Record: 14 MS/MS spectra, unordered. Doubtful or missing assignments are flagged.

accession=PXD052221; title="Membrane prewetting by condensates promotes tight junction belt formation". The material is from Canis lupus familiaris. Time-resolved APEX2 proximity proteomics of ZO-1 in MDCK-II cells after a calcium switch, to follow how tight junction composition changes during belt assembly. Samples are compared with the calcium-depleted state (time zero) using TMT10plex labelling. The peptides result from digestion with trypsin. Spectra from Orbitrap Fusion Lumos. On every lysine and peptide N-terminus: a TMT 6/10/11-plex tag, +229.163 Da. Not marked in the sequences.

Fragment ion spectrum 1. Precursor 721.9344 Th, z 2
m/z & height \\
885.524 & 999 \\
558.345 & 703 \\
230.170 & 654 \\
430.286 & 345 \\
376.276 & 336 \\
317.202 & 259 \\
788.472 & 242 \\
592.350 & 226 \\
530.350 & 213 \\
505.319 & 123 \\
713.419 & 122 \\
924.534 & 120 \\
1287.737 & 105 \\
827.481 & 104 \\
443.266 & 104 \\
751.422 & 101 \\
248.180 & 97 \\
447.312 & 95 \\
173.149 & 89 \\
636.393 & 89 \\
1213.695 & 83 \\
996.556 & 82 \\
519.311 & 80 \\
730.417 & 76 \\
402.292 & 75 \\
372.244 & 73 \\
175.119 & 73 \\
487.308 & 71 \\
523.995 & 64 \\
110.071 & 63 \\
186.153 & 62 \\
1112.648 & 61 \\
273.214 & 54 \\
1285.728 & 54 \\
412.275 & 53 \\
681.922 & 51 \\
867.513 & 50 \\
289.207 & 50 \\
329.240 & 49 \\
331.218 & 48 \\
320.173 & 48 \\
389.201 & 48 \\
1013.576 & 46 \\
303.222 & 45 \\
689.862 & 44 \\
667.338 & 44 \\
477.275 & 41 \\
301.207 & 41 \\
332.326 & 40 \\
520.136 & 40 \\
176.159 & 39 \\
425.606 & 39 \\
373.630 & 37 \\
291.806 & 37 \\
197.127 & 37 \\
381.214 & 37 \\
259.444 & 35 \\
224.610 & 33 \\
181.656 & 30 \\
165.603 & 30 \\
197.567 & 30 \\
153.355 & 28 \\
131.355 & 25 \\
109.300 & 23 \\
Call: SLQPPVSEK, strong, 95%
Share of listed intensity explained: 66% | Order taken from the database: P5-V6
Assignments: 885.524 = y6 | 558.345 = b3 | 230.170 = tag ion | 430.286 = b2 | 376.276 = y1 | 317.202 = b1 | 788.472 = y5 | 592.350 = y3 | 530.350 = a3 | 505.319 = y2 | 713.419 = prec-NH3++ | 443.266 = y6++ | 996.556 = y7-NH3 | 402.292 = a2 | 487.308 = y2-H2O | 412.275 = b2-H2O | 867.513 = y6-H2O | 289.207 = a1 | 1013.576 = y7 | 197.127 = internal-PV | 381.214 = internal-PPVS

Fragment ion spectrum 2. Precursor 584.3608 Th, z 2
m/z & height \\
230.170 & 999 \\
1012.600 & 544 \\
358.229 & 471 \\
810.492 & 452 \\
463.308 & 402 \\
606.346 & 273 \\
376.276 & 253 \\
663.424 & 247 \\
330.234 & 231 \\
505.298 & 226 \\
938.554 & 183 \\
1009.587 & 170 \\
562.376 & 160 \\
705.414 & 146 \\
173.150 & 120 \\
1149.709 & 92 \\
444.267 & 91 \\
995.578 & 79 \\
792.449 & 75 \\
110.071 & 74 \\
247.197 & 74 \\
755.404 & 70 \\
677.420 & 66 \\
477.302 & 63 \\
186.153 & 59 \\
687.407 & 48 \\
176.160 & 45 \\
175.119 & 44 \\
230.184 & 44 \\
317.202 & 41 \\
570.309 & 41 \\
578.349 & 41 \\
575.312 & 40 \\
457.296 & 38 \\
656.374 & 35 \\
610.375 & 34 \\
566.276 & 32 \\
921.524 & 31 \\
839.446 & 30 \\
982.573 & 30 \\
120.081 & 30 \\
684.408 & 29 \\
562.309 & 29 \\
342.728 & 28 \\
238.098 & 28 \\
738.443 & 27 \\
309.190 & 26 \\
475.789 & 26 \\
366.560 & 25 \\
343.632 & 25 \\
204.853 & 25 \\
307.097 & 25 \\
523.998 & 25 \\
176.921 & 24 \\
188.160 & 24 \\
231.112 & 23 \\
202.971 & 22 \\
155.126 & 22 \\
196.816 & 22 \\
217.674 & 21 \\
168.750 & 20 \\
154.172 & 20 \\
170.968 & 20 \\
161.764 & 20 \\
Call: unassigned

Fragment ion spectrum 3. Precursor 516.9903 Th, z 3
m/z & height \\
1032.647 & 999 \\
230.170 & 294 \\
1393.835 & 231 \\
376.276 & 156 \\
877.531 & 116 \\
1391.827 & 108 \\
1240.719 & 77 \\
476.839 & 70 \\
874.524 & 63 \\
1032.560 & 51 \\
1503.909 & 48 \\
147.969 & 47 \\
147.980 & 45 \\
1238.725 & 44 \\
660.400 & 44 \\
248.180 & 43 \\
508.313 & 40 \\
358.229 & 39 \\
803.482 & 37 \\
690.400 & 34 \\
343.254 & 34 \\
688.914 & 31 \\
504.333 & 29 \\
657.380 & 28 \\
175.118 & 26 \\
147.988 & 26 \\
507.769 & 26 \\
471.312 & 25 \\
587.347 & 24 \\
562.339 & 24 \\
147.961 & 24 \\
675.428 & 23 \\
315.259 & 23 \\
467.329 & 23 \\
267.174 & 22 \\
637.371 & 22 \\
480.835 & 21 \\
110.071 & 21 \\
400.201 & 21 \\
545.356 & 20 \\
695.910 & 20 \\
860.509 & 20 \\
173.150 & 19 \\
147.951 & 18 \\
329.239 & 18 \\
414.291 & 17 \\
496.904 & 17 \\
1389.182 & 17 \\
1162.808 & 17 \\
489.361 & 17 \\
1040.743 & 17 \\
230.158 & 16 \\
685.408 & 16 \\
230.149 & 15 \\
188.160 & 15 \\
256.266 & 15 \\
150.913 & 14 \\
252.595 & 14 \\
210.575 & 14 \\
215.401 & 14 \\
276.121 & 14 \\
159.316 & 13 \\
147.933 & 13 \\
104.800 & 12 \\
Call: ISSFLPWIK, very weak, 35%; anything else, moderate, 65%
Assignments: 1032.647 = y6 | 230.170 = tag ion | 376.276 = y1 | 874.524 = b6 | 508.313 = y6-NH3++ | 343.254 = b1 | 315.259 = a1 | 489.361 = y2

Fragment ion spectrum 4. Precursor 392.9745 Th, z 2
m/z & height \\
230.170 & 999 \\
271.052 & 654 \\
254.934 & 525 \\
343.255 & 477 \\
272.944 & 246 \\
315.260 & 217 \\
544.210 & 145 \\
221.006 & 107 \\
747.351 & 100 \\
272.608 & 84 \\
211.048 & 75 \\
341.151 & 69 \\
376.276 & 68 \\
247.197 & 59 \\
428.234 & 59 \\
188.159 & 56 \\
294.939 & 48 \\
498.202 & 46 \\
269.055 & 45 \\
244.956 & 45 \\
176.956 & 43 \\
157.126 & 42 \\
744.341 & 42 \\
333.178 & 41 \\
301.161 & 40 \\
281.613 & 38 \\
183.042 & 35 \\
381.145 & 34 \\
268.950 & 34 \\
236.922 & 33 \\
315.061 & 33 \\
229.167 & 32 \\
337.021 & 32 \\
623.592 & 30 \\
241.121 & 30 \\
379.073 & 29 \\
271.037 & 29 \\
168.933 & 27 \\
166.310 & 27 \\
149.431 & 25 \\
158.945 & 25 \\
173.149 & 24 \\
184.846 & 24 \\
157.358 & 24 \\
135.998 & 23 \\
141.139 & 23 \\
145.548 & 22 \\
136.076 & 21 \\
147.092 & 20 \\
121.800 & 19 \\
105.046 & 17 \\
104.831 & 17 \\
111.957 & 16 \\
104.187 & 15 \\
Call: not identified

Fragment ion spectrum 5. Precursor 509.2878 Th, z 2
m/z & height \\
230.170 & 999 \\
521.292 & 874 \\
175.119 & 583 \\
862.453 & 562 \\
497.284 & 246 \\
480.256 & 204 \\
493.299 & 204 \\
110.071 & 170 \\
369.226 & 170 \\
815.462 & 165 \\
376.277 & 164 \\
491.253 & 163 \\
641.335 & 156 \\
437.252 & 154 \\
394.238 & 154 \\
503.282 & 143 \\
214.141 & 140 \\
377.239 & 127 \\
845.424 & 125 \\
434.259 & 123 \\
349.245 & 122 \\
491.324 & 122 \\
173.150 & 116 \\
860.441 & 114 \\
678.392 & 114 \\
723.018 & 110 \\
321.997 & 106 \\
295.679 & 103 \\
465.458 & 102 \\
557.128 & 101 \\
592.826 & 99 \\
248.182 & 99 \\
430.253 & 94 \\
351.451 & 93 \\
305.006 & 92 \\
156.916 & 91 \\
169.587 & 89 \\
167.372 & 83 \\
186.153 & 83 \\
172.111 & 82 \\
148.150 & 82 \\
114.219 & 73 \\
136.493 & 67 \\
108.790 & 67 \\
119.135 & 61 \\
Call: none found

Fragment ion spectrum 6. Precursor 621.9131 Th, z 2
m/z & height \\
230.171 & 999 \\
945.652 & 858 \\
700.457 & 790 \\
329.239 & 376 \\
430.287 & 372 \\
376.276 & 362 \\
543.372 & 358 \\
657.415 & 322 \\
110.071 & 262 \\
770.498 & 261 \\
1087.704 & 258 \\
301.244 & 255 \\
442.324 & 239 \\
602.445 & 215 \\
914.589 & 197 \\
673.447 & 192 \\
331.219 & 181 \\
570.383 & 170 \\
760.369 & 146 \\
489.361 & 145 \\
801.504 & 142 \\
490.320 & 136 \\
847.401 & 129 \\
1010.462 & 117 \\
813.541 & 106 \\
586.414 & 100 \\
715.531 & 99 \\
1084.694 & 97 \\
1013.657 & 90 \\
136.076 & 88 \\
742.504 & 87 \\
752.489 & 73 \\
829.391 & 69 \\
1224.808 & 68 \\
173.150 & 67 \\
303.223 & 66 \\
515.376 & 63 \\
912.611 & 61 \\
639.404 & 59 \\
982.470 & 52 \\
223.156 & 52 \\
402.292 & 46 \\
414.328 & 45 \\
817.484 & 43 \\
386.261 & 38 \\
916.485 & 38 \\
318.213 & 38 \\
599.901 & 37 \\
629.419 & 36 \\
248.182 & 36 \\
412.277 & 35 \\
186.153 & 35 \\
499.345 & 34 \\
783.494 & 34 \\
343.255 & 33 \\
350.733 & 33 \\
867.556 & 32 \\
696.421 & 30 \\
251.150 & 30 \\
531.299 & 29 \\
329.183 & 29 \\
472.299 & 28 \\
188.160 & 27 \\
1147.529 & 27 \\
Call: VIQSLPK, strong, 85%; anything else, very weak, 15%
Share of listed intensity explained: 42% | Order taken from the database: none
Assignments: 230.171 = tag ion | 329.239 = b1 | 376.276 = y1 | 657.415 = b4 | 770.498 = b5 | 301.244 = a1 | 442.324 = b2 | 914.589 = y6 | 673.447 = y4 | 570.383 = b3 | 801.504 = y5 | 586.414 = y3 | 742.504 = a5 | 752.489 = b5-H2O | 639.404 = b4-H2O | 414.328 = a2 | 629.419 = a4 | 783.494 = y5-H2O | 867.556 = b6 | 329.183 = internal-IQS

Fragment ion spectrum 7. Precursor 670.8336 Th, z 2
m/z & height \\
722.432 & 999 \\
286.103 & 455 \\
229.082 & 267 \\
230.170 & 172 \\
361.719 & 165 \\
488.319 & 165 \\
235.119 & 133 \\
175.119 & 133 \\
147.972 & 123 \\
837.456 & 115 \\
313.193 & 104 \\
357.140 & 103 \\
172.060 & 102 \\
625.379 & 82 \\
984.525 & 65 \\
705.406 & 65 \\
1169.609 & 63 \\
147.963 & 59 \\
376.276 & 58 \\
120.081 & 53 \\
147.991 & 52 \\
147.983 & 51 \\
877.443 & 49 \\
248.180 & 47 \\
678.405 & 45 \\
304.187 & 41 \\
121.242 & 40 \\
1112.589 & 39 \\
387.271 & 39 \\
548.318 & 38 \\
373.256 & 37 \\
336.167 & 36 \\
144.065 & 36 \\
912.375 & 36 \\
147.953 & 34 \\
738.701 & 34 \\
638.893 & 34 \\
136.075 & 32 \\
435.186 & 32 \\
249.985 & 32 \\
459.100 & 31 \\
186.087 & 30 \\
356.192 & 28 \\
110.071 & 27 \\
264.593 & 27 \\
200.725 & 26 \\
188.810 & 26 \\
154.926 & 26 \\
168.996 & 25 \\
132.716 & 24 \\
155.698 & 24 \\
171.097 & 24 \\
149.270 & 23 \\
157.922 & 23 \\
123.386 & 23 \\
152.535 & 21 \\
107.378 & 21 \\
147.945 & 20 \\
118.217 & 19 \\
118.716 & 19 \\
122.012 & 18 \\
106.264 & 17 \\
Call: no reliable match

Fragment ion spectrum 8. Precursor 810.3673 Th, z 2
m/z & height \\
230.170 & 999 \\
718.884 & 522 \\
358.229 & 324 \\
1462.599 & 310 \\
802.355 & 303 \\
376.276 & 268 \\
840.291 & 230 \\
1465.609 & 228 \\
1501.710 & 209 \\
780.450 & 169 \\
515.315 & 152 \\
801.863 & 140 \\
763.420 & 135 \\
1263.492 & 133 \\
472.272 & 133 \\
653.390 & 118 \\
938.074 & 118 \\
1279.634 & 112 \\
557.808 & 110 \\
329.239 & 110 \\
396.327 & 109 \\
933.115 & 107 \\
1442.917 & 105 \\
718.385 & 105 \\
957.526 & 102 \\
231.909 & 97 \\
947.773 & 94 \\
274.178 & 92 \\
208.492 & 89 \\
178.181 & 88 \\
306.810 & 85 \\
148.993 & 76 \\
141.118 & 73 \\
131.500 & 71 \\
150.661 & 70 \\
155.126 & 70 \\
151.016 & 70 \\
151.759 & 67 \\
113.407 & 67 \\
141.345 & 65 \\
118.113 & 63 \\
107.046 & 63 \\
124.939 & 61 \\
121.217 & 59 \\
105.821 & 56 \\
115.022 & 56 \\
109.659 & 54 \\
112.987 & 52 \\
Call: unidentified

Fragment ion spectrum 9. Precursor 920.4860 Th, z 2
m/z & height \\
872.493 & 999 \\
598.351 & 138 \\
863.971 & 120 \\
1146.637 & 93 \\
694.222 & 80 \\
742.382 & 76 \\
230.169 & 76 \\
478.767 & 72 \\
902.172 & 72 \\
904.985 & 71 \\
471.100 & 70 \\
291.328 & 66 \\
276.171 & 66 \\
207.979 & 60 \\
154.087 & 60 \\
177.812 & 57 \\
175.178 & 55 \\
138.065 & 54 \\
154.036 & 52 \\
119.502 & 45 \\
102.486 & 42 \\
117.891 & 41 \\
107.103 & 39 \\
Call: no peptide assigned

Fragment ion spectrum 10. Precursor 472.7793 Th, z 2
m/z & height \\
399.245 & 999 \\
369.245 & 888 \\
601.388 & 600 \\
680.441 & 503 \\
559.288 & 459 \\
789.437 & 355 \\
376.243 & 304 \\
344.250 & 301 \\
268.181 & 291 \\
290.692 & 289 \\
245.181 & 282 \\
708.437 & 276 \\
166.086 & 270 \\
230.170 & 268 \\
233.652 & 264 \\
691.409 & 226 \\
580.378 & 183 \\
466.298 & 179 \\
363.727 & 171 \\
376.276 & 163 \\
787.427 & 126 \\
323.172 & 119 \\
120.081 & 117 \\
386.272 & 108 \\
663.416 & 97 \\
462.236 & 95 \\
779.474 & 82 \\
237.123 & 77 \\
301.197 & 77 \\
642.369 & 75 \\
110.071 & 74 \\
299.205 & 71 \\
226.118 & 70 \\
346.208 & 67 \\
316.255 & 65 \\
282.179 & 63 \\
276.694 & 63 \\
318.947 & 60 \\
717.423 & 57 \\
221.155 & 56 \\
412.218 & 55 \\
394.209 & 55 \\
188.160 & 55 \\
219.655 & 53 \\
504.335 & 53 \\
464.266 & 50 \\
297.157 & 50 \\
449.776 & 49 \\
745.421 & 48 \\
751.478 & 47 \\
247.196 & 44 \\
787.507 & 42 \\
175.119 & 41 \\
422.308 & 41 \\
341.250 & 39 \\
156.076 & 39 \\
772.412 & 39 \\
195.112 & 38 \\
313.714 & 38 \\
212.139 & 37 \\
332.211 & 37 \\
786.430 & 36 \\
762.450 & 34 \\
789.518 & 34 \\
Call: unknown

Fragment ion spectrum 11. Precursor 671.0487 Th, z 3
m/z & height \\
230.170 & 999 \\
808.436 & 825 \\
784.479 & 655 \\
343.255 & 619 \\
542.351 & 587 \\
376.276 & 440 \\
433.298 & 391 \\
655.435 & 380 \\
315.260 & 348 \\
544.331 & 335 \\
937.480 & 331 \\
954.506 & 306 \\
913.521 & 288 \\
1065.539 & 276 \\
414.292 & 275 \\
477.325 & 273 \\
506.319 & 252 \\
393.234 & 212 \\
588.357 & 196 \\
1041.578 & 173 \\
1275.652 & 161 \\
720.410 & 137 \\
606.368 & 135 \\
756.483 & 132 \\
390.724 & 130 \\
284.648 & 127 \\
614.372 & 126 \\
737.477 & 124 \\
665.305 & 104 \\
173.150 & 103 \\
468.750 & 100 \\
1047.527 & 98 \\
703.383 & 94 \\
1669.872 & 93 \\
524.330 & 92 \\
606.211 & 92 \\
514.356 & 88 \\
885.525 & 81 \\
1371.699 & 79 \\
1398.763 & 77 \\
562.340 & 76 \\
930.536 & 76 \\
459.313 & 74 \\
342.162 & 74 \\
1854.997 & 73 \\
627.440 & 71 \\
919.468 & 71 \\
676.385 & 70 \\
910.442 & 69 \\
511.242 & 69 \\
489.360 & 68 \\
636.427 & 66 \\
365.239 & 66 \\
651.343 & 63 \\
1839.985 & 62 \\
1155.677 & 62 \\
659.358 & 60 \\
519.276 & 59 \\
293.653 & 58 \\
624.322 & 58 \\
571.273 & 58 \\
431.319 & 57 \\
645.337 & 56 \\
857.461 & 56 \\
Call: no reliable match

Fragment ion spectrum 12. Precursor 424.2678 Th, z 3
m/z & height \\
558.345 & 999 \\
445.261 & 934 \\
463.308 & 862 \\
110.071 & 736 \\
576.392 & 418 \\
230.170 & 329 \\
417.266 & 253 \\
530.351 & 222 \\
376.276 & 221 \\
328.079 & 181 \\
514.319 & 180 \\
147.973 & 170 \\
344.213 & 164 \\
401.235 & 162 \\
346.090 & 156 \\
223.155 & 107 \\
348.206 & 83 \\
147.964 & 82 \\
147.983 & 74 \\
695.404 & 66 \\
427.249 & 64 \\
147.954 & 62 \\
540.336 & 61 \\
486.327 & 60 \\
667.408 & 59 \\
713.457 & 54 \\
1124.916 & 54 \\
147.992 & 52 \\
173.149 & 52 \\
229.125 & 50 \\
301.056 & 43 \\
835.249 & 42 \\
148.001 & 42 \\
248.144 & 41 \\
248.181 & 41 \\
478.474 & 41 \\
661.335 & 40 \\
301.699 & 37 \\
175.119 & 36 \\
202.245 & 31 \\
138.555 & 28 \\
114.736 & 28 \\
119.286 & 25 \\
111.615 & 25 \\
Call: NTLHISK, strong, 95%
Share of listed intensity explained: 75% | Protein: Enoyl-CoA delta isomerase 2 (ECI2, A0A8C0RGX9) | Order taken from the database: none
Assignments: 558.345 = b3 | 445.261 = b2 | 463.308 = y2 | 110.071 = Imm-H | 576.392 = y3 | 230.170 = tag ion | 417.266 = a2 | 530.351 = a3 | 376.276 = y1 | 344.213 = b1 | 223.155 = y2-H2O++ | 348.206 = b4++ | 695.404 = b4 | 427.249 = b2-H2O | 540.336 = b3-H2O | 667.408 = a4 | 713.457 = y4

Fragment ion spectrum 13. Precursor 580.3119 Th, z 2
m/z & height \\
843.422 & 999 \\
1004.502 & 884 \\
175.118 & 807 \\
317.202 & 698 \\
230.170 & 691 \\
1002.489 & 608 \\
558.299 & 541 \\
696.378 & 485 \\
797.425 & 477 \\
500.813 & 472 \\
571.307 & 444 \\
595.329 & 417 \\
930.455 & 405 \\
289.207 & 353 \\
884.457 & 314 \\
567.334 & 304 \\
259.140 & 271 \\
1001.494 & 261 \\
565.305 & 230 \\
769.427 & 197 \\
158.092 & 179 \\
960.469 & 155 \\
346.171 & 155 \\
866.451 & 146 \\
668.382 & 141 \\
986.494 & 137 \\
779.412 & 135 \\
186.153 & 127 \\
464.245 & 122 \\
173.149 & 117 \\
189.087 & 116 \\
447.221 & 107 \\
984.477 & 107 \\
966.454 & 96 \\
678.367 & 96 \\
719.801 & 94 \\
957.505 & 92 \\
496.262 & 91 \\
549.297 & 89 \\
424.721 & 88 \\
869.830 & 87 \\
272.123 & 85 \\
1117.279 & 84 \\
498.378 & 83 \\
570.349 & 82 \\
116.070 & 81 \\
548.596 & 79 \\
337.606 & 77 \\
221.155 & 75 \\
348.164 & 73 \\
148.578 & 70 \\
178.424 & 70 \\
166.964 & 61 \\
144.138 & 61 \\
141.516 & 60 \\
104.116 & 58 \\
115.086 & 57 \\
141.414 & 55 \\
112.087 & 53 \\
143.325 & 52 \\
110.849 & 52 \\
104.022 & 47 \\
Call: no confident match

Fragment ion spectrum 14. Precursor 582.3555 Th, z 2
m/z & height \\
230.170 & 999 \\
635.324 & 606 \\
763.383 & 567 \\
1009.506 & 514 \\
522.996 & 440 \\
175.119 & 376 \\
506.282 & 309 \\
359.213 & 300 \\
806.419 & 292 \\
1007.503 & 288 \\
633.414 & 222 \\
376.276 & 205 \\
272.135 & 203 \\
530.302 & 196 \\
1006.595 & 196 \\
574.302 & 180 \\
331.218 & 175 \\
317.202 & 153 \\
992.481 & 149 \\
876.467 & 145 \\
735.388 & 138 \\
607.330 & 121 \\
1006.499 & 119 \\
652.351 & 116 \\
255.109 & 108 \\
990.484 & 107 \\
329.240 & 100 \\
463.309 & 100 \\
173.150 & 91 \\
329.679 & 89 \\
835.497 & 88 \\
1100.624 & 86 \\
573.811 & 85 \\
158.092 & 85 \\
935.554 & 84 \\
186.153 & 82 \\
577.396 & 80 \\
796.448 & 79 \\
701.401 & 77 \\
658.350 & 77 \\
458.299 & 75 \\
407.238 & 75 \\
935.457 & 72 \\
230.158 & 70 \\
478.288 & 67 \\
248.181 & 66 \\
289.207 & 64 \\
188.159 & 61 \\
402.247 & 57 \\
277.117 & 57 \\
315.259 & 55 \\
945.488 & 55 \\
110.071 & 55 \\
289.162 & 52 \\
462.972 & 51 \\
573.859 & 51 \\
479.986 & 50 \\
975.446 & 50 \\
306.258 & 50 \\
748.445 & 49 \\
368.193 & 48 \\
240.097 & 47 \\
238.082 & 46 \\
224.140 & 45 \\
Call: SVDGISK, moderate, 65%; anything else, very weak, 35%
Assignments: 230.170 = tag ion | 633.414 = y4 | 376.276 = y1 | 317.202 = b1 | 463.309 = y2 | 701.401 = b5 | 289.207 = a1 | 748.445 = y5